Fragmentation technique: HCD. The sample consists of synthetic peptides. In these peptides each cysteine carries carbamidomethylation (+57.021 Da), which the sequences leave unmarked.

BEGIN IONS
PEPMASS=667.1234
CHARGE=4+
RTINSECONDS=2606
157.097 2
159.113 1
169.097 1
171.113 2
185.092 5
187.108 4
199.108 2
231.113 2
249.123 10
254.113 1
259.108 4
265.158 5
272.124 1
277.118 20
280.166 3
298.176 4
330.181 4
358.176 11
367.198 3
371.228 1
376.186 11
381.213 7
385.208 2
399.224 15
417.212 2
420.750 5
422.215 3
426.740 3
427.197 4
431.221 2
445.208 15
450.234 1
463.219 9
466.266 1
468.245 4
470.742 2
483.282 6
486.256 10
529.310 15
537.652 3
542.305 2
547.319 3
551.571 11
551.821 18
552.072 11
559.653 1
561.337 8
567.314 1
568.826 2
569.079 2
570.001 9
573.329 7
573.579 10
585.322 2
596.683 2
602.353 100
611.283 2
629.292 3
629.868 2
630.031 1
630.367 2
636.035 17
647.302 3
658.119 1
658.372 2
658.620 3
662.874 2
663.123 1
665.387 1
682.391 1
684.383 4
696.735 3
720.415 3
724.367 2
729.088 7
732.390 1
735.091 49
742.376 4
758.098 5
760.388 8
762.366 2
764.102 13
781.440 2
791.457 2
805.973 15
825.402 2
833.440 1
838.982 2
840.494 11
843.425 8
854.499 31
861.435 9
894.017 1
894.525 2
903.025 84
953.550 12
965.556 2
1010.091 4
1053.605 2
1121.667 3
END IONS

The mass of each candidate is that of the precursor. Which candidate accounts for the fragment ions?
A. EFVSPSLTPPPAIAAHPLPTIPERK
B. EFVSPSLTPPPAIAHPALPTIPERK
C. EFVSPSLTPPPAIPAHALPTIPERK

B, sequence EFVSPSLTPPPAIAHPALPTIPERK.

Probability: 0.99
Annotated peaks: 157.10 [int(SP-CO)] | 159.11 [int(VS-CO)] | 169.10 [int(PA)] | 171.11 [int(TP-CO)] | 185.09 [int(SP)] | 187.11 [int(VS)] | 199.11 [int(TP)] | 249.12 [a2] | 254.11 [int(SPS-H2O)] | 259.11 [b2-H2O] | 265.16 [y4 2+] | 272.12 [int(SPS)] | 277.12 [b2] | 280.17 [int(PSL-H2O)] | 298.18 [int(PSL)] | 358.18 [b3-H2O] | 376.19 [b3] | 385.21 [int(SPSL)] | 399.22 [int(PSLT)] | 420.75 [y7 2+] | 445.21 [b4-H2O] | 463.22 [b4] | 529.31 [y4] | 537.65 [y15 3+] | 561.34 [y10 2+] | 570.00 [y16 3+] | 573.33 [y22 4+] | 573.58 [y22 4+ 13C] | 602.35 [y17 3+] | 629.29 [b6-H2O] | 629.87 [y11 2+] | 630.37 [y11 2+ 13C] | 636.04 [y18 3+] | 647.30 [b6] | 665.39 [y12 2+] | 732.39 [a7] | 735.09 [y21 3+] | 742.38 [b7-H2O] | 760.39 [b7] | 764.10 [y22 3+] | 805.97 [y15 2+] | 833.44 [a8] | 840.49 [y7] | 843.43 [b8-H2O] | 854.50 [y16 2+] | 861.44 [b8] | 894.02 [y17-H2O 2+] | 894.53 [y17-H2O 2+ 13C] | 903.03 [y17 2+] | 953.55 [y18 2+] | 1010.09 [y19 2+] | 1053.61 [y20 2+] | 1121.67 [y10]